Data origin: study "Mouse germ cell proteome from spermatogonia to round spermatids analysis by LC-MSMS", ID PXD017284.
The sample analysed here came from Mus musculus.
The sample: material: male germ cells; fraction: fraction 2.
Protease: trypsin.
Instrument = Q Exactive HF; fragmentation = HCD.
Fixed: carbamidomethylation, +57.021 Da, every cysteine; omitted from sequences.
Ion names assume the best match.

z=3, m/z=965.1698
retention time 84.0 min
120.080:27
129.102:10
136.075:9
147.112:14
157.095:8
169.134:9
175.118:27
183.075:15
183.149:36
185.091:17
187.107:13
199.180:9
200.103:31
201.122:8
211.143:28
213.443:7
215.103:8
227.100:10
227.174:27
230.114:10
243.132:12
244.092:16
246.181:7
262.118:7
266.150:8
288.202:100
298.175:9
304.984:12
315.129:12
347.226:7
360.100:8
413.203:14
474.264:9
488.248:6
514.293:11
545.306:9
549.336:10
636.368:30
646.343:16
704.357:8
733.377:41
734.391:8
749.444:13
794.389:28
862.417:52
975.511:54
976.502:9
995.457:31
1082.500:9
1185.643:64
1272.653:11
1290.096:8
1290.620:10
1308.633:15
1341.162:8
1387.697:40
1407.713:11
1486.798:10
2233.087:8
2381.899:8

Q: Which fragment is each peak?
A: 175.118 [y1] | 288.202 [y2] | 474.264 [y4] | 545.306 [y5] | 646.343 [y6] | 733.377 [y7] | 862.417 [y8] | 975.511 [y9] | 488.248 [y9^2+] | 1185.643 [y11] | 1272.653 [y12] | 1387.697 [y13] | 227.174 [b2] | 636.368 [b7] | 749.444 [b8] | 1407.713 [b14] | 199.180 [a2] | 157.095 [int. SP-CO] | 183.149 [int. PI-CO] | 185.091 [int. SP] | 187.107 [int. DV-CO] | 201.122 [int. LS] | 211.143 [int. PI] | 215.103 [int. DV] | 243.132 [int. LE] | 266.150 [int. PPA] | 298.175 [int. LSP] | 360.100 [int. DED] | 413.203 [int. DSPI] | 549.336 [int. PPAGLL]

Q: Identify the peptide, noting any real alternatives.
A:
* ILSPPAGLLSDEDVVDSPILESTAADLR (prob. 99%)

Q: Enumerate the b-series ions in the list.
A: b2, b7, b8 and b14.

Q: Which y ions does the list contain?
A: y1, y2, y4, y5, y6, y7, y8, y9, y11, y12 and y13.